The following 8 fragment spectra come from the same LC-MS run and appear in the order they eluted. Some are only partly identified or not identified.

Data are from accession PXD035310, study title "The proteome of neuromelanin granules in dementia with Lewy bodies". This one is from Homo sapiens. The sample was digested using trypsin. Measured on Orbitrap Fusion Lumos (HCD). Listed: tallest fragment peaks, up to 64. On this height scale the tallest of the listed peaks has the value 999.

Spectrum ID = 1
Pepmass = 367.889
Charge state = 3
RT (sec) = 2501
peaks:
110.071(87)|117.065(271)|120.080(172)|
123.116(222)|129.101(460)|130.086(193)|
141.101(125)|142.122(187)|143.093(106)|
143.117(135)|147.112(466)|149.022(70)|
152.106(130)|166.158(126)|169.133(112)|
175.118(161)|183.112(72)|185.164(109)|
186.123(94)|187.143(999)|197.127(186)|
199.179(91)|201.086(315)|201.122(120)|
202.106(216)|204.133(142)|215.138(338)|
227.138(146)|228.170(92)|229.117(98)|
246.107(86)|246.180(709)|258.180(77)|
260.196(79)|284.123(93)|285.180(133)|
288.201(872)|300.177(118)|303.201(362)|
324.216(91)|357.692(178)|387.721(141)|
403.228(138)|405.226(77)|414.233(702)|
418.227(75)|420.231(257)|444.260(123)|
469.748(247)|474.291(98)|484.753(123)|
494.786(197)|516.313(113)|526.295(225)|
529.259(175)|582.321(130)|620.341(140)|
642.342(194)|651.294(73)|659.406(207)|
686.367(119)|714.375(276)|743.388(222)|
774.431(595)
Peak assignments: 129.101 is y1-H2O | 130.086 is y1-NH3 | 147.112 is y1 | 187.143 is a2 | 197.127 is b2-H2O | 215.138 is b2 | 228.170 is y2-H2O | 246.180 is y2 | 387.721 is y6 2+ | 414.233 is int. LDK[Carbamidomethyl] | 420.231 is b7-NH3 2+ | 444.260 is y7 2+ | 474.291 is y4 | 494.786 is y8 2+ | 529.259 is int. DK[Carbamidomethyl]LD | 659.406 is y5 | 774.431 is y6
Plausible peptides:
* LTLDK[Carbamidomethyl]LDVK (prob. 40%)
* LTLDKLD[Carbamidomethyl]VK (prob. 35%)

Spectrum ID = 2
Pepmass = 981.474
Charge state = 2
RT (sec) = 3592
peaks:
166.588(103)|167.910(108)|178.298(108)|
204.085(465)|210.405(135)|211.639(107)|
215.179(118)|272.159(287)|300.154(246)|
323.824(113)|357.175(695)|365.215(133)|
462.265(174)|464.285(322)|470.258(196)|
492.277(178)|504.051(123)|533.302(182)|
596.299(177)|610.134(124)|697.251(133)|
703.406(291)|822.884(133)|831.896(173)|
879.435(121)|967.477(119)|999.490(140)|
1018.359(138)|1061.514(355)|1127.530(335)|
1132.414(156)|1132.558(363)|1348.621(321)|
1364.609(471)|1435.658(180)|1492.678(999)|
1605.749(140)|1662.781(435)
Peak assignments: 272.159 is a2 | 300.154 is b2 | 357.175 is b3 | 462.265 is y4 | 470.258 is b4 | 533.302 is y5 | 596.299 is b6-H2O | 703.406 is y7 | 822.884 is y17-H2O 2+ | 831.896 is y17 2+ | 1061.514 is y10 | 1132.558 is y11 | 1348.621 is y13 | 1435.658 is y14 | 1492.678 is y15 | 1605.749 is y16 | 1662.781 is y17
Plausible peptides:
* [Carbamidomethyl]-LEGLGSSEADQDGLASTVR (prob. 45%)
* LE[Carbamidomethyl]GLGSSEADQDGLASTVR (prob. 20%)

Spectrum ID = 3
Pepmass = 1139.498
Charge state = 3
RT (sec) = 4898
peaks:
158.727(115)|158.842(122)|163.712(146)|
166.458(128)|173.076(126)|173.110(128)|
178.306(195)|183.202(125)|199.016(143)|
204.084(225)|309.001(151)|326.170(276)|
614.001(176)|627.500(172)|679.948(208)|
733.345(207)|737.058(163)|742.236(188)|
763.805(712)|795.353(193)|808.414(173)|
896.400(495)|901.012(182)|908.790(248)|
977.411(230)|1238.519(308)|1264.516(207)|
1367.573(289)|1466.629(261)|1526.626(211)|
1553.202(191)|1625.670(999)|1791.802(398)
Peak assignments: 326.170 is int. PDL | 733.345 is y7 | 763.805 is b13 2+ | 808.414 is b7 | 896.400 is y16 2+ | 977.411 is y9 | 1238.519 is y11 | 1367.573 is y12 | 1466.629 is y13 | 1625.670 is b14 | 1791.802 is y16
Plausible peptides:
* [Carbamidomethyl]-APKPEDIDEEDDDVPDLVENFDEASKNEAN (prob. 15%)
* APK[Carbamidomethyl]PEDIDEEDDDVPDLVENFDEASKNEAN (prob. 5%)
* APKPED[Carbamidomethyl]IDEEDDDVPDLVENFDEASKNEAN (prob. 5%)

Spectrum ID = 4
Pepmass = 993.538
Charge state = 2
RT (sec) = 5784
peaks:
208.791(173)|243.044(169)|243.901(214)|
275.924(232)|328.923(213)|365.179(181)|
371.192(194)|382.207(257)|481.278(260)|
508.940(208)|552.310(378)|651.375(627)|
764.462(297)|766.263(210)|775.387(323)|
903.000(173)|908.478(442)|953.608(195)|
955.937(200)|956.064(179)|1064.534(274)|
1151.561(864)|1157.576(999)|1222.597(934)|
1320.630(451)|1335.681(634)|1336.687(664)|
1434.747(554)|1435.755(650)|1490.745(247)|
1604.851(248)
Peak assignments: 365.179 is b3-NH3 | 371.192 is int. SPVS | 382.207 is b3 | 552.310 is b5 | 651.375 is b6 | 764.462 is b7 | 908.478 is y17 2+ | 1064.534 is y9 | 1151.561 is y10 | 1222.597 is y11 | 1335.681 is y12 | 1336.687 is y12 M+1 | 1434.747 is y13 | 1435.755 is y13 M+1 | 1604.851 is y15
Plausible peptides:
* [Carbamidomethyl]-LPNGLVIASLENYSPVSR (prob. 40%)

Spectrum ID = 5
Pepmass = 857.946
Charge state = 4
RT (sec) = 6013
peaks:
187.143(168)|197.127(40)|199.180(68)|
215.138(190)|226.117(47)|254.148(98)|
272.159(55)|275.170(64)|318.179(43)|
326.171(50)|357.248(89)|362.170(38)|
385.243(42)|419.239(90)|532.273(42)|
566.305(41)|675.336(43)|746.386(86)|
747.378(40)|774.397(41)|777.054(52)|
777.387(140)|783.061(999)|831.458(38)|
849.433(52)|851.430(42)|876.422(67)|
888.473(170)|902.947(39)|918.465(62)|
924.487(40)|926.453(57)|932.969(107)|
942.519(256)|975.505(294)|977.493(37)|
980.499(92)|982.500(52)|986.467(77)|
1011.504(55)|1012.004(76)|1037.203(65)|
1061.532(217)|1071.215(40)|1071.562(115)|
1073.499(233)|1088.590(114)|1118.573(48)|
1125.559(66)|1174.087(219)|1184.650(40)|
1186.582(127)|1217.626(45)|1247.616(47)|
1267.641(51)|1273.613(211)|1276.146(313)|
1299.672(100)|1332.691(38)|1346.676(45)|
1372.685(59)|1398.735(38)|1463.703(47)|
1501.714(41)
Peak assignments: -
Plausible peptides: unknown

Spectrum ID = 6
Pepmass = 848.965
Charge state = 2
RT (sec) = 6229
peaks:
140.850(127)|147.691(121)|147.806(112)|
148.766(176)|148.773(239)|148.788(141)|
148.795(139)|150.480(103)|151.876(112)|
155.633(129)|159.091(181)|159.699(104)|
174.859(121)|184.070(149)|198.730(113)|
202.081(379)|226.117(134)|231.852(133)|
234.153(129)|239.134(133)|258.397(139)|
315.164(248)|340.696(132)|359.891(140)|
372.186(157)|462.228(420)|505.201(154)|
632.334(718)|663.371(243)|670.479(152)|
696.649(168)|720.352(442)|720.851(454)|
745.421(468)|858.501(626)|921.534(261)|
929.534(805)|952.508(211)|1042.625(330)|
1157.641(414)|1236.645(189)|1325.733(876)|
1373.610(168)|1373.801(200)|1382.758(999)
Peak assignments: 184.070 is b2-H2O | 202.081 is b2 | 226.117 is int. GPA | 315.164 is b3 | 372.186 is b4 | 462.228 is y4 | 632.334 is y6 | 663.371 is y13 2+ | 745.421 is y7 | 858.501 is y8 | 929.534 is y9 | 952.508 is b10 | 1042.625 is y10 | 1157.641 is y11 | 1325.733 is y13 | 1382.758 is y14
Plausible peptides:
* [Carbamidomethyl]-SGLGPADLALLGLSAER (prob. 70%)

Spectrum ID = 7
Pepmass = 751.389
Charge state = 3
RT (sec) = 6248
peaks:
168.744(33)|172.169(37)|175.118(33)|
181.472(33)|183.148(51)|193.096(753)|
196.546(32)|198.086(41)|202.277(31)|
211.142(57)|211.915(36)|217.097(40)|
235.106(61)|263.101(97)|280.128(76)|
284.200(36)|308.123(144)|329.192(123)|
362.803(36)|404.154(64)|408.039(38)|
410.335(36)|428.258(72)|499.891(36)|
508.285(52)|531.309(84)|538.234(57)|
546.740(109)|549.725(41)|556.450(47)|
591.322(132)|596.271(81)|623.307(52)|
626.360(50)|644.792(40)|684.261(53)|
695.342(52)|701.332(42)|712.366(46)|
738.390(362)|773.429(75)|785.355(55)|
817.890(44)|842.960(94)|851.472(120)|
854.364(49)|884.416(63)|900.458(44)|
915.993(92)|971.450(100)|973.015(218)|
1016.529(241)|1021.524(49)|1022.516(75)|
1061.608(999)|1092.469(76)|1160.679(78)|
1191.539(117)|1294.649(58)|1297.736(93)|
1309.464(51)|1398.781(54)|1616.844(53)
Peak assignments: 175.118 is y1 | 183.148 is int. PL-CO | 193.096 is a1 | 211.142 is int. PL | 235.106 is int. FD-CO | 263.101 is int. FD | 280.128 is a2 | 308.123 is b2 | 329.192 is y3 | 404.154 is b3-H2O | 428.258 is y4 | 531.309 is y9 2+ | 546.740 is b9 2+ | 591.322 is y5 | 596.271 is b10 2+ | 644.792 is b11 2+ | 684.261 is b5 | 738.390 is y6 | 851.472 is y7 | 854.364 is b7 | 915.993 is y16 2+ | 973.015 is y17 2+ | 1016.529 is y18 2+ | 1061.608 is y9 | 1092.469 is b9 | 1160.679 is y10 | 1191.539 is b10 | 1297.736 is y11 | 1398.781 is y12
Plausible peptides:
* [Carbamidomethyl]-YSNFDVATHVPLIFYVPGR (prob. 70%)

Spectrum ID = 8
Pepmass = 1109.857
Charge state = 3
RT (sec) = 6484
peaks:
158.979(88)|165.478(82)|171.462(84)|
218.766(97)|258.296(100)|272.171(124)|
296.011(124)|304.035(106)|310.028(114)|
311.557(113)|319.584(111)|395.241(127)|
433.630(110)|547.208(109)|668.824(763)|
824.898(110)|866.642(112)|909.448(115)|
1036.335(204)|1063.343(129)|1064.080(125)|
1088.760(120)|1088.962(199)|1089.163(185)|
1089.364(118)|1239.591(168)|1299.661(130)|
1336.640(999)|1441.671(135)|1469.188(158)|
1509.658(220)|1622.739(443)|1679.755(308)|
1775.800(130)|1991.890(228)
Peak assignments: -
Plausible peptides: no confident match